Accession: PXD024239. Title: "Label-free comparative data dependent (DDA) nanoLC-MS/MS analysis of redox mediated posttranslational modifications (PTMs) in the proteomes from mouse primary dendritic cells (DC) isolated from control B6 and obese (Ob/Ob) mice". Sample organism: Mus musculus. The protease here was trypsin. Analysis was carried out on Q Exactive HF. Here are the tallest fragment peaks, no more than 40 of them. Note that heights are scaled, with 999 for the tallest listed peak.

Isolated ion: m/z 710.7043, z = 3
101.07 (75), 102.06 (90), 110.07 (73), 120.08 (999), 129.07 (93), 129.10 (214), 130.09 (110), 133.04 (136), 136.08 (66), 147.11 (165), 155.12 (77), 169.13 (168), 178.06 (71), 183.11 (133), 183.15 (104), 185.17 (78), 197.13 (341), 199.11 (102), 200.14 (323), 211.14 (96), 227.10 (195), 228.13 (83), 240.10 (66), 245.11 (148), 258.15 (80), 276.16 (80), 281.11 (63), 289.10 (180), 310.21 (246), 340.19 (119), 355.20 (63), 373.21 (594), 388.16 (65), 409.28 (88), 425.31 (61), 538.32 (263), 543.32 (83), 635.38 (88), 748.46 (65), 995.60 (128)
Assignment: NLC(+57.02)QISASNFPSLTHLSIK 0.60
Observed mass: 2129.091 Da
Fragment matches:
- imm(Q), 101.07
- imm(H), 110.07
- imm(F), 120.08
- y1-H2O, 129.10
- y1-NH3, 130.09
- imm(C(cam)), 133.04
- y1, 147.11
- a2, 200.14
- b2, 228.13
- b3, 388.16
- y9, 995.60